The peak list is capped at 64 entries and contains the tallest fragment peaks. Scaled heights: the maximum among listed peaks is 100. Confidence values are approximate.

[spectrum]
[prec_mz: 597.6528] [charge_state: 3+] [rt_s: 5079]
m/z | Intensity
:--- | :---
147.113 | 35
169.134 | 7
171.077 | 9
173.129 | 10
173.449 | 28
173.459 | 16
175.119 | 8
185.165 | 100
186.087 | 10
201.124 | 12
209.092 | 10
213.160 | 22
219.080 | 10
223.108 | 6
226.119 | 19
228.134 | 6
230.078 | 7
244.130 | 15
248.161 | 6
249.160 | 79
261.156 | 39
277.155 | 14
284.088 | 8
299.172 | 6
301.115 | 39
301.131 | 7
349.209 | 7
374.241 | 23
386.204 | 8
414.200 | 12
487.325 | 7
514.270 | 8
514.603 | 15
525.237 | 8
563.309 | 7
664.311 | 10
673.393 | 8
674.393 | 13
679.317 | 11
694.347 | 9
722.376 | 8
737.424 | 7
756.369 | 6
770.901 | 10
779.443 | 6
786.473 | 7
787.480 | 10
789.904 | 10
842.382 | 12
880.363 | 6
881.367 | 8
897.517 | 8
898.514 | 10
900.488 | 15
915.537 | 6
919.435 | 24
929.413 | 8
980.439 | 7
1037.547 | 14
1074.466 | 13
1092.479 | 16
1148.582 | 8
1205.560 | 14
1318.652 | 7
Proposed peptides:
* VIANDIQHYSYILNK, 0.99
PTMs: none; Elemental formula: C82H127N21O24; Theoretical neutral mass: 1789.9363 Da; Matched intensity: 39%; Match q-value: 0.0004; Protein match: site-specific DNA-methyltransferase (adenine-specific) (HMPREF0397_1795, D5RF10); Protein's organism: Fusobacterium nucleatum; Order taken from the database: V1-I2, A3-Q7, S10-Y11
Fragment ions:
  147.113 y1
  185.165 a2
  213.160 b2
  244.130 y2-NH3
  261.156 y2
  299.172 int. IAN
  301.115 int. AND
  374.241 y3
  414.200 int. IAND
  487.325 y4
  737.424 y6
  789.904 y13^2+
  900.488 y7
  1037.547 y8
  1148.582 y9-NH3

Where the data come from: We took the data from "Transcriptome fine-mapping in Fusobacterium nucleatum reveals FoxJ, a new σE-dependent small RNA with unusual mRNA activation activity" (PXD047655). Sample organism: Fusobacterium nucleatum subsp. nucleatum ATCC 23726. Recorded for this sample: strain: ATCC 23726; material: cells; genome: NZ_CP028109.1. Digestion enzyme: trypsin. The mass spectrometer used was Orbitrap Fusion, with HCD as the fragmentation method.